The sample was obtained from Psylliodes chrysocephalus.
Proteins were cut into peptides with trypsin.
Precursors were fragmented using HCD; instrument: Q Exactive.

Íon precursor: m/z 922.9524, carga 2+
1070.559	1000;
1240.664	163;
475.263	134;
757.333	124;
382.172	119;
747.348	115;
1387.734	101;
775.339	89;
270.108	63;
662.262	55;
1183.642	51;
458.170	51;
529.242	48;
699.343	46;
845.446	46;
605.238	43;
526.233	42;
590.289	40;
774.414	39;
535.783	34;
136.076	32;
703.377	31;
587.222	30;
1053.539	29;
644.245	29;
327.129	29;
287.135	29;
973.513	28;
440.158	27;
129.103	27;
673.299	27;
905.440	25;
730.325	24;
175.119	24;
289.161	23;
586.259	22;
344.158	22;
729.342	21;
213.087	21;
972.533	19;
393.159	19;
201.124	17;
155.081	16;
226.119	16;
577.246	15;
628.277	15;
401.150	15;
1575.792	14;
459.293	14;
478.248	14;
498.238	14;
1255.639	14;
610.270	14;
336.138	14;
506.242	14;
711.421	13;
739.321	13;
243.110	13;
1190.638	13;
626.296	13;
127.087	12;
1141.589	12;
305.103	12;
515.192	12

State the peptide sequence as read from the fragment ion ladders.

The uncharged mass of the precursor at m/z 922.9524 (2+) is 1843.890 Da.

y series, read from the C-terminus, starting from water plus a proton (19.018):
y1 175.119: +156.101 = R
y2 289.161: +114.042 = N
y4 475.263: +186.102 = a gap, perhaps S + V
y5 590.289: +115.026 = D
y6 703.377: +113.088 = L/I
y7 774.414: +71.037 = A
y8 845.446: +71.032 = A
y9 973.513: +128.067 = Q
y10 1070.559: +97.046 = P
y11 1183.642: +113.083 = L/I
y12 1240.664: +57.022 = G
y13 1387.734: +147.070 = F
y15 1575.792: +188.058 = a gap, perhaps G + M
Delta mass, final y ion to intact peptide (MH+): 269.11 = a stretch that the mass alone does not identify

b ions, from the N-terminus, starting at a proton (1.007):
b2 155.081: +154.074 = a gap, perhaps G + P
b3 270.108: +115.027 = D
b4 327.129: +57.021 = G
b5 458.170: +131.041 = M
b6 605.238: +147.068 = F
b7 662.262: +57.024 = G
b8 775.339: +113.077 = L/I

Together the steps give <gap 154.074>DGMFGLPQAALD<gap 186.102>NR, with each open stretch written as its mass. Mass does not tell L from I, so L stands for either.

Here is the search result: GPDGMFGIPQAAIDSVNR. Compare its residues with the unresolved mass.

Gap 154.074 -> GP (154.074)
Gap 186.102 -> SV (186.100)
Peptide mass: 1843.889 Da (calculated).

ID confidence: 0.99
Labelled peaks:
175.119  y1
289.161  y2
475.263  y4
590.289  y5
703.377  y6
774.414  y7
845.446  y8
973.513  y9
1070.559  y10
535.783  y10(2+)
1183.642  y11
1240.664  y12
1387.734  y13
1575.792  y15
155.081  b2
270.108  b3
327.129  b4
458.170  b5
605.238  b6
662.262  b7
775.339  b8
478.248  y9-H2O(2+)
1053.539  y10-NH3
440.158  b5-H2O
587.222  b6-H2O
644.245  b7-H2O
757.333  b8-H2O
127.087  a2
577.246  a6
747.348  a8
213.087  internal PD
226.119  internal PQ
336.138  internal GMF
393.159  internal GMFG
401.150  internal PDGM